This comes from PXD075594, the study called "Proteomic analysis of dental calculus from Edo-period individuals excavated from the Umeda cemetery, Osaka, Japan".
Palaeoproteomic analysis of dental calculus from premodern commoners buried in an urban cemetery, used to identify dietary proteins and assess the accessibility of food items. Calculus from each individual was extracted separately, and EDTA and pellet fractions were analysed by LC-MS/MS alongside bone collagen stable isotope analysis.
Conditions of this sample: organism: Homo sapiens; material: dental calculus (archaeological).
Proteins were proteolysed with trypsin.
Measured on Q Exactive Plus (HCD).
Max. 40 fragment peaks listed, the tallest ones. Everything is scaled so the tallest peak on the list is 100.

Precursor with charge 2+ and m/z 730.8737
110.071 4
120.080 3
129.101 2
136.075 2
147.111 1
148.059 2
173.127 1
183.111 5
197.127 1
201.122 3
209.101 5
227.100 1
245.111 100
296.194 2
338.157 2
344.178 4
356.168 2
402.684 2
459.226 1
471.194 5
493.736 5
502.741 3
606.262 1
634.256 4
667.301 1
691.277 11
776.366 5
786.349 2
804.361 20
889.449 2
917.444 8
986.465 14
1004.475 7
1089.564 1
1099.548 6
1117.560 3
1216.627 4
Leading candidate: HAFDYGLISIVPE, 99%
Modified residues: none
Molecular formula: C69H101N15O20
Calculated mass: 1459.7347 Da
Error: -1.3 ppm
Share of listed intensity explained: 97%
Bond coverage: 11 of 12
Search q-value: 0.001
Observed mass: 1459.733 Da
Peak labels: {"imm. H": 110.071, "imm. F": 120.080, "imm. Y": 136.075, "y1": 148.059, "internal IS-CO": 173.127, "internal IS-H2O": 183.111, "internal VP": 197.127, "internal IS": 201.122, "b2": 209.101, "y2-H2O": 227.100, "y2": 245.111, "b3-H2O": 338.157, "y3": 344.178, "b3": 356.168, "b7++": 402.684, "b8++": 459.226, "b4": 471.194, "b9-H2O++": 493.736, "b9++": 502.741, "a5": 606.262, "b5": 634.256, "b6": 691.277, "a7": 776.366, "b7-H2O": 786.349, "b7": 804.361, "a8": 889.449, "b8": 917.444, "b9-H2O": 986.465, "b9": 1004.475, "a10": 1089.564, "b10-H2O": 1099.548, "b10": 1117.560, "b11": 1216.627}